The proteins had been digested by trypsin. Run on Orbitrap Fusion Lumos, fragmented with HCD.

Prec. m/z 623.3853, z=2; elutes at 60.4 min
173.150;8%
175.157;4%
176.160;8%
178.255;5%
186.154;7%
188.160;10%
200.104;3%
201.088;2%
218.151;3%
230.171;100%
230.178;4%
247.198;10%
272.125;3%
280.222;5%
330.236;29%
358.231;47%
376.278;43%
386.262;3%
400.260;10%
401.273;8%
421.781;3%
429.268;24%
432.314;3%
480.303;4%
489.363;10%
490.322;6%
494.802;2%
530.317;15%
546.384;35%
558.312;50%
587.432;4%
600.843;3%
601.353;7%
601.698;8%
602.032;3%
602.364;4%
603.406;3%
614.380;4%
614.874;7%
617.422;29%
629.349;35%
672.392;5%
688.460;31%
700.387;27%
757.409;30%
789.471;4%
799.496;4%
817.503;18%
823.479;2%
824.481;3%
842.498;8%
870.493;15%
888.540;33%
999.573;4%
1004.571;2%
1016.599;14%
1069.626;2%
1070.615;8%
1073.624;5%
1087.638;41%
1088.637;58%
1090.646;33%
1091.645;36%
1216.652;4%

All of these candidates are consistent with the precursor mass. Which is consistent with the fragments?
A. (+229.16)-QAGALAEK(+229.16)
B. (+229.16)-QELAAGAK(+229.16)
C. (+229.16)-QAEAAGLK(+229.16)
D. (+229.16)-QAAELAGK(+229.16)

C, i.e. (+229.16)-QAEAAGLK(+229.16). How many b and y ions match? 6 for A, 4 for B, 14 for C and 8 for D.

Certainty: 99%
Ions assigned: 376.28 (y1) | 489.36 (y2) | 546.38 (y3) | 617.42 (y4) | 688.46 (y5) | 817.50 (y6) | 888.54 (y7) | 358.23 (b1) | 429.27 (b2) | 558.31 (b3) | 629.35 (b4) | 700.39 (b5) | 757.41 (b6) | 870.49 (b7) | 799.50 (y6-H2O) | 330.24 (a1) | 401.27 (a2) | 530.32 (a3) | 601.35 (a4) | 672.39 (a5) | 842.50 (a7) | 614.38 (precursor-H2O++) | 614.87 (precursor-NH3++) | 200.10 (AAG internal) | 201.09 (AE internal) | 272.13 (AEA internal) | 230.17 (cleaved tag)